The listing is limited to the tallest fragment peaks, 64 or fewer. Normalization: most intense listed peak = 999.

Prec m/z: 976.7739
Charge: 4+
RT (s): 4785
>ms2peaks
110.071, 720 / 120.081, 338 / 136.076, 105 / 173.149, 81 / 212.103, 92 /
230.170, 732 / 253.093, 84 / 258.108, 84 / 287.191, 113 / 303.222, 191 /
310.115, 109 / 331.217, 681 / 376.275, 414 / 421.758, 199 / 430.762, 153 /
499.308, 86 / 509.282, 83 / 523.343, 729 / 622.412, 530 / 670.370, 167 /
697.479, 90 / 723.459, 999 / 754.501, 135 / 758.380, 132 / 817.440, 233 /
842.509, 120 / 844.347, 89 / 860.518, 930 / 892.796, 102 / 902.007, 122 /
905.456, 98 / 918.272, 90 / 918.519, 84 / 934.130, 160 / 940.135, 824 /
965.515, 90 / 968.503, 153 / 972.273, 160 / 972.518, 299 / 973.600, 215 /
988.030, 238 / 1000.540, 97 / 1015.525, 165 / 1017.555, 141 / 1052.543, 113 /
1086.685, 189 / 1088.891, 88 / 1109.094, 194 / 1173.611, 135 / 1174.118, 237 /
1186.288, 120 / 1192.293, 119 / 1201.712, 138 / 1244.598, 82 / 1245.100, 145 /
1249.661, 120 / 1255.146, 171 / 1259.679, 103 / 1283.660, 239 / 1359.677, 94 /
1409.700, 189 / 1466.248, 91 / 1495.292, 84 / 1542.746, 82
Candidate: (tmt)-TPAGNFVTLEEGK(tmt)GDLEEYGHDLLHTVFK(tmt), 0.99
Molecular formula: C169[13C]12H278N39[15N]3O53
Calculated mass: 3903.0663 Da
Share of listed intensity explained: 81%
Backbone bonds with an ion: 20 of 28
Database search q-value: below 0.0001
Neutral mass: 3903.066 Da
Order not fixed by the main ion series: P2-A3, G4-N5, V7-T8, L9-E10, E11-K13, G14-D15, L16-E17
Fragment matches:
110.07 Imm-H
120.08 Imm-F
136.08 Imm-Y
230.17 tag ion
253.09 int HD
303.22 a1
310.12 int GHD
331.22 b1
376.28 y1
421.76 y5-H2O 2+
430.76 y5 2+
499.31 b3
523.34 y2
622.41 y3
670.37 b5
723.46 y4
817.44 b6
842.51 y5-H2O
860.52 y5
902.01 b13 2+
940.14 b22 3+
965.52 y14 2+
972.27 prec-H2O 4+
972.52 prec-NH3 4+
973.60 y6
988.03 b15 2+
1015.53 b24 3+
1017.56 b8
1086.69 y7
1109.09 b17 2+
1173.61 b18 2+
1174.12 b18 2+ 13C
1201.71 y8
1255.15 b19 2+
1259.68 b10
1283.66 b20 2+
1409.70 b22 2+
1466.25 b23 2+

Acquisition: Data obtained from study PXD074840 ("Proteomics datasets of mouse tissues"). The sample is from Mus musculus. Conditions of this sample: strain: C57BL/6N; sex: male and female mixed in TMT set. Proteolytic enzyme: trypsin. The measurements used Orbitrap Exploris 240 as the mass spectrometer and HCD for fragmentation.